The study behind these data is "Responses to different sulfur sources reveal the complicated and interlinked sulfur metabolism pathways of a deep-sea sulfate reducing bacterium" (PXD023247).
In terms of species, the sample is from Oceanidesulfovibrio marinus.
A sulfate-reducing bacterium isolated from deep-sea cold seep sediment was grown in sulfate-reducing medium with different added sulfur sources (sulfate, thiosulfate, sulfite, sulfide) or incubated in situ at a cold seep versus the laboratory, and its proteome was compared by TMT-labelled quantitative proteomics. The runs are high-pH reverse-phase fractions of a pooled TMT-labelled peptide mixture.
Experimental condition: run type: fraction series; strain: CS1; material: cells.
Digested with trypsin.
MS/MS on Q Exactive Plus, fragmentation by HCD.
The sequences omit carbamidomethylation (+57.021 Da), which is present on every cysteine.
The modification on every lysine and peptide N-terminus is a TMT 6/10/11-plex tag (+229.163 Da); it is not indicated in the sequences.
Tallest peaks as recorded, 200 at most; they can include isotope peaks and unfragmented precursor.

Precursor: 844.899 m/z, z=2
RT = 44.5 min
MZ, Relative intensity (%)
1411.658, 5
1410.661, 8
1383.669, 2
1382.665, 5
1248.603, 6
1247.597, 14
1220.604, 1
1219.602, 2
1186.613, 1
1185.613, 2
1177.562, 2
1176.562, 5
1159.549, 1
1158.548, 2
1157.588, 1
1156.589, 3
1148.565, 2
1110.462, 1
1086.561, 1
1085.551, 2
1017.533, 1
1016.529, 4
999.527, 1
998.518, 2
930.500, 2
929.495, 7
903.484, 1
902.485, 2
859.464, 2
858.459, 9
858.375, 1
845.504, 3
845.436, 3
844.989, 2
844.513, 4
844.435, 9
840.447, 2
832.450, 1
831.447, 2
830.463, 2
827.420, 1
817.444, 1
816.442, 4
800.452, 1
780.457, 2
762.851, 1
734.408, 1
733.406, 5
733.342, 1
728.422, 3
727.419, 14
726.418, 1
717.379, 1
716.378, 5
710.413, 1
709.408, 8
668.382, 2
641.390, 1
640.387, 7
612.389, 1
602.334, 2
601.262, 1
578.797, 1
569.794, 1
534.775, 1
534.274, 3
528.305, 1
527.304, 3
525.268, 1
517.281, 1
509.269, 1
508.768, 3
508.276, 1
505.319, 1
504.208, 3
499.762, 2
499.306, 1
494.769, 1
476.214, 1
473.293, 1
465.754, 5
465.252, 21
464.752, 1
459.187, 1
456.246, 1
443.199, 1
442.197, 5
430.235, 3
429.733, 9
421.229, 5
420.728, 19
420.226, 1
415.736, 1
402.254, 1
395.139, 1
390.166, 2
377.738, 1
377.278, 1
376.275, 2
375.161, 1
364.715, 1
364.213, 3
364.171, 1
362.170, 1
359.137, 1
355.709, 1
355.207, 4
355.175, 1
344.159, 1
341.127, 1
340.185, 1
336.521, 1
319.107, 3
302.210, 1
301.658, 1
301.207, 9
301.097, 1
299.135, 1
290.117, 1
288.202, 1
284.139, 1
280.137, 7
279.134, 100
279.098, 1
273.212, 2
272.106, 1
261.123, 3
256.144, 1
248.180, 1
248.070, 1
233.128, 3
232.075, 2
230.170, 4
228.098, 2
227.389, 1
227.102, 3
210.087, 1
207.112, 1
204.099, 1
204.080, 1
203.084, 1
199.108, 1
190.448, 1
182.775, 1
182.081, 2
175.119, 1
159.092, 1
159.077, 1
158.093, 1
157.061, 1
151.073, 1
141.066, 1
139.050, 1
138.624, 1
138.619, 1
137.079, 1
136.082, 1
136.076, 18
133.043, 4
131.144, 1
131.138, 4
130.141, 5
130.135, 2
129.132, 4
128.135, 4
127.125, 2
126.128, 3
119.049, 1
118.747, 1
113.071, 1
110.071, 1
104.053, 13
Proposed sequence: APELSMASCAYPY
How sure: near certain
Elemental formula: C72[13C]4H114N15[15N]O23S2
Monoisotopic mass: 1687.7789 Da
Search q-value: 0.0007
Neutral mass: 1687.783 Da
Identified fragments: 104.053 is immonium M, 126.128 is reporter, 127.125 is reporter, 128.135 is reporter, 129.132 is reporter, 130.135 is reporter, 130.141 is reporter, 131.138 is reporter, 131.144 is reporter, 133.043 is immonium C(cam), 136.076 is immonium Y, 137.079 is immonium Y M+1, 141.066 is internal AS-H2O, 159.077 is internal AS, 182.081 is y1, 199.108 is internal PE-CO, 203.084 is internal MA, 204.080 is internal CA-CO, 227.102 is internal PE, 230.170 is cleaved tag, 232.075 is internal CA, 248.070 is internal SC, 261.123 is y2-H2O, 272.106 is internal SMA-H2O, 273.212 is a1, 279.134 is y2, 280.137 is y2 M+1, 290.117 is internal SMA, 301.097 is internal ASC-H2O, 301.207 is b1, 302.210 is b1 M+1, 319.107 is internal ASC, 340.185 is internal PEL, 395.139 is internal CAY, 442.197 is y3, 443.199 is y3 M+1, 499.306 is a3, 527.304 is b3, 528.305 is b3 M+1, 612.389 is a4, 640.387 is b4, 641.390 is b4 M+1, 709.408 is b5-H2O, 710.413 is b5-H2O M+1, 727.419 is b5, 728.422 is b5 M+1, 830.463 is a6, 840.447 is b6-H2O, 858.459 is b6, 859.464 is b6 M+1, 929.495 is b7, 930.500 is b7 M+1, 998.518 is b8-H2O, 999.527 is b8-H2O M+1, 1016.529 is b8, 1017.533 is b8 M+1, 1148.565 is a9, 1158.548 is b9-H2O, 1159.549 is b9-H2O M+1, 1176.562 is b9, 1177.562 is b9 M+1, 1219.602 is a10, 1220.604 is a10 M+1, 1247.597 is b10, 1248.603 is b10 M+1, 1382.665 is a11, 1383.669 is a11 M+1, 1410.661 is b11, 1411.658 is b11 M+1